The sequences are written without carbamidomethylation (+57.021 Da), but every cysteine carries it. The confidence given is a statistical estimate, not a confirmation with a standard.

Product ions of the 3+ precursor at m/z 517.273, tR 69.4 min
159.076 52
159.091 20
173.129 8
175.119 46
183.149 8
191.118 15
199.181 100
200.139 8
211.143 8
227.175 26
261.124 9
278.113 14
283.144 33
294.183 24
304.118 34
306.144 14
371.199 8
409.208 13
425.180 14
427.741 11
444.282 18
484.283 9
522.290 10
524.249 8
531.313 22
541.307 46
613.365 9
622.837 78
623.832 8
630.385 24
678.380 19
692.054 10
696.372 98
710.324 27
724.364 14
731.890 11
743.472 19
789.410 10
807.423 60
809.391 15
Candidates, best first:
* SAFYNLLHCLRR (prob. 99%)
Elemental formula: C69H108N22O17S; Share of listed intensity explained: 41%; Bonds covered: 8 of 11; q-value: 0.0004; Precursor neutral mass: 1548.797 Da; Order not shown by the fragments: H8-R11
Marked peaks: 159.08: b2; 175.12: y1; 306.14: b3; 371.20: y5++; 425.18: int. FYN; 427.74: y6++; 484.28: y7++; 541.31: y8++; 622.84: y9++; 696.37: y10++; 724.36: y5-NH3; 731.89: y11++

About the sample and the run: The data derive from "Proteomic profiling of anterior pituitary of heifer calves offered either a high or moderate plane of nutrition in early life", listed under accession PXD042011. Organism: Bos taurus. Frozen pituitary tissue was bead-homogenised and the protein extracted, then digested with the PreOmics iST kit. Label-free LC-MS/MS used an M-Class UPLC coupled to a Q Exactive HF-X in random order. Proteins were quantified with MaxQuant. Recorded for this sample: material: anterior pituitary; treatment: high plane of nutrition; time: 21 weeks of age. The protein sample was treated with trypsin for digestion. The technique used to fragment the peptides was HCD.